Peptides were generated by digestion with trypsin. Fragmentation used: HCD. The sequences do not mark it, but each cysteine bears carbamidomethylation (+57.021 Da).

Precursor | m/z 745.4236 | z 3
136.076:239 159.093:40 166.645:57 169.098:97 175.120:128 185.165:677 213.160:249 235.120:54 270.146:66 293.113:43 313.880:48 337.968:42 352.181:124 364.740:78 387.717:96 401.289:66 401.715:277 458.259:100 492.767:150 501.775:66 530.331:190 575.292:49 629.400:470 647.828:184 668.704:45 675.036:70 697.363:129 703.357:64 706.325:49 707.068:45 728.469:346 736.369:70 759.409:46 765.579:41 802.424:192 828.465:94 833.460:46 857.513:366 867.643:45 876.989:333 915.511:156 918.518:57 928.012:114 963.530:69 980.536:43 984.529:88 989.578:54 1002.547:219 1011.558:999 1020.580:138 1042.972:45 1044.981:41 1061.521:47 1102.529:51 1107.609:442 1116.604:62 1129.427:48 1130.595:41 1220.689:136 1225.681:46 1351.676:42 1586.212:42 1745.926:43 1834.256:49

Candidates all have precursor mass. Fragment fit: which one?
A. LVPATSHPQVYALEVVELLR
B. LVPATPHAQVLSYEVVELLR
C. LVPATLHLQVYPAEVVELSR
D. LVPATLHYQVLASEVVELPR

Option B, LVPATPHAQVLSYEVVELLR. b and y ions matched in the spectrum: 11 for A, 16 for B, 4 for C and 4 for D.

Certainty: 0.99
Annotation: {"y1 +R": 175.120, "y3 +LL": 401.289, "y4 +E": 530.331, "y5 +V": 629.400, "y6 +V": 728.469, "y6++": 364.740, "y7 +E": 857.513, "y8 +Y": 1020.580, "y9 +S": 1107.609, "y10 +L": 1220.689, "y14++": 828.465, "y15++ +P": 876.989, "y18++ +PAT": 1011.558, "b2 +LV": 213.160, "b9": 915.511, "b9++": 458.259, "a2": 185.165, "int(PA)": 169.098, "int(PH)": 235.120, "int(PAT)": 270.146, "int(YE)": 293.113, "int(PATPHA)": 575.292, "immonium Y": 136.076}